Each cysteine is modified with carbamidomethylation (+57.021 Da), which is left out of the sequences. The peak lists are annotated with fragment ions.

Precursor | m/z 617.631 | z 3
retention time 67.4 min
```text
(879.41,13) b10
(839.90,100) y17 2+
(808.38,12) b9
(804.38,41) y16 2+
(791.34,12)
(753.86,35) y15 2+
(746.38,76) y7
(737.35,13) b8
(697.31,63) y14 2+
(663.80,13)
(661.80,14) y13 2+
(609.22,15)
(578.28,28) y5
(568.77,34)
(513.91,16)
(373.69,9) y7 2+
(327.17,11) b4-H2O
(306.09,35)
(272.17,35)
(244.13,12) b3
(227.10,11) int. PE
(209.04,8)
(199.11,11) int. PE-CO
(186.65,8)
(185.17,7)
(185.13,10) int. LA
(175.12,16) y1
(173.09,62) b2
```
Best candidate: TAATLAADAAPEPANSTTR and a sodium ion in place of a proton (+21.982 Da), position not fixed by the fragments
Estimated probability: 90%
Protein match: Probable major facilitator superfamily (MFS) transporter (PA3749, Q9HXP5)

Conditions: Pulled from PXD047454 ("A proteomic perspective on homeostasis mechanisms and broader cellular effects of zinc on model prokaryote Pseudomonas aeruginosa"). Species: Pseudomonas aeruginosa PAO1. Conditions of this sample: material: cells; medium: M9 minimal medium; time: 16 h (mid-log phase). Digest: trypsin. The instrument was Q Exactive.